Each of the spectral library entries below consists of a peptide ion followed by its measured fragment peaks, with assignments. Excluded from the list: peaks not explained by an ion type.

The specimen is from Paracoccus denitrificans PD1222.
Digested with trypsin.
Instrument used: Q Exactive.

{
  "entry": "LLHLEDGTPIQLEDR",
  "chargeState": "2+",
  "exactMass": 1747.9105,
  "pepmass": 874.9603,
  "masses": [175.119, 223.156, 251.151, 290.146, 346.226, 364.235, 380.195, 477.318, 532.271, 606.363, 761.879, 865.951, 870.468, 879.465, 971.523, 1028.540, 1143.563, 1272.604, 1385.691],
  "heights": [371, 105, 456, 77, 68, 1000, 84, 105, 56, 78, 503, 65, 379, 178, 70, 346, 326, 554, 392],
  "ann": ["y1", "int(LH-CO)", "int(LH)", "y2", "b3-H2O", "b3", "int(HLE)", "b4", "y4", "b5", "y13 2+", "precursor-H2O 2+", "y7", "b8", "y8", "y9", "y10", "y11", "y12"]
}
Match confidence: 0.99

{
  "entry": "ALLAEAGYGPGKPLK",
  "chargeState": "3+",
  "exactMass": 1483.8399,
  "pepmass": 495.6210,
  "masses": [129.103, 130.087, 136.076, 147.113, 155.081, 157.134, 173.092, 183.077, 183.150, 185.129, 193.097, 199.181, 201.087, 211.144, 212.103, 221.092, 227.176, 258.108, 260.197, 272.125, 283.176, 292.128, 298.212, 314.171, 320.213, 329.145, 339.239, 340.198, 348.724, 357.250, 375.167, 385.209, 430.253, 458.768, 485.345, 493.312, 542.366, 549.801, 558.807, 594.323, 639.419, 650.866, 696.441, 859.506, 916.526, 987.562, 1116.607],
  "heights": [135, 35, 1000, 65, 34, 599, 77, 22, 15, 394, 27, 26, 116, 22, 17, 12, 15, 22, 16, 35, 84, 11, 46, 52, 19, 20, 11, 60, 26, 134, 24, 16, 14, 38, 11, 15, 12, 49, 43, 87, 103, 39, 171, 46, 108, 83, 27],
  "ann": ["y1-H2O", "y1-NH3", "immonium Y", "y1", "int(GP)", "a2", "int(AE-CO)", "int(AE-H2O)", "int(PL-CO)", "b2", "int(GY-CO)", "int(LL-CO)", "int(AE)", "int(PL)", "int(GPG)", "int(GY)", "int(LL)", "int(EAG)", "y2", "int(AEA)", "int(PGK)", "int(AGY)", "b3", "int(LAE)", "y6 2+", "int(AEAG)", "y3-H2O", "int(GPGK)", "y7 2+", "y3", "int(GYGP)", "int(LAEA)", "y8 2+", "y9 2+", "y4", "int(PGKPL)", "y5", "y11-H2O 2+", "y11 2+", "y12 2+", "y6", "y13 2+", "y7", "y8", "y9", "y10", "y11"]
}
Match confidence: 0.99

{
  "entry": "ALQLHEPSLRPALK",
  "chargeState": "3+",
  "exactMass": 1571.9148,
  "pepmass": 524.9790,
  "masses": [110.072, 129.103, 130.087, 147.113, 157.134, 169.097, 185.129, 214.155, 223.155, 239.114, 242.150, 249.099, 251.150, 260.197, 267.109, 313.187, 355.234, 362.183, 379.208, 380.193, 398.277, 426.271, 428.288, 441.282, 454.276, 496.799, 505.805, 508.253, 535.338, 563.331, 573.327, 574.333, 584.389, 612.846, 613.342, 621.856, 622.359, 630.876, 657.371, 685.900, 686.394, 692.372, 694.906, 697.472, 713.911, 784.505, 863.550, 881.557, 992.590, 1010.601],
  "heights": [283, 437, 338, 318, 1000, 27, 323, 79, 61, 163, 153, 138, 281, 28, 506, 365, 31, 130, 79, 197, 26, 76, 59, 165, 51, 109, 42, 40, 38, 54, 33, 259, 28, 31, 41, 50, 95, 133, 85, 103, 179, 89, 96, 29, 67, 55, 41, 917, 37, 215],
  "ann": ["immonium H", "y1-H2O", "y1-NH3", "y1", "a2", "int(PA)", "b2", "int(LQ-CO)", "int(LH-CO)", "int(HE-CO)", "int(LQ)", "int(HE-H2O)", "int(LH)", "y2", "int(HE)", "b3", "int(LQL)", "int(LHE-H2O)", "int(QLH)", "int(LHE)", "a4", "b4", "y4", "y8 2+", "int(PSLR)", "y9-H2O 2+", "y9 2+", "int(QLHE)", "a5", "b5", "b10 2+", "y10 2+", "y5", "b11-H2O 2+", "b11-NH3 2+", "b11 2+", "y11-NH3 2+", "y11 2+", "b12 2+", "y12-H2O 2+", "y12-NH3 2+", "b6", "y12 2+", "y6", "b13 2+", "y7", "y8-H2O", "y8", "y9-H2O", "y9"]
}
Match confidence: 0.99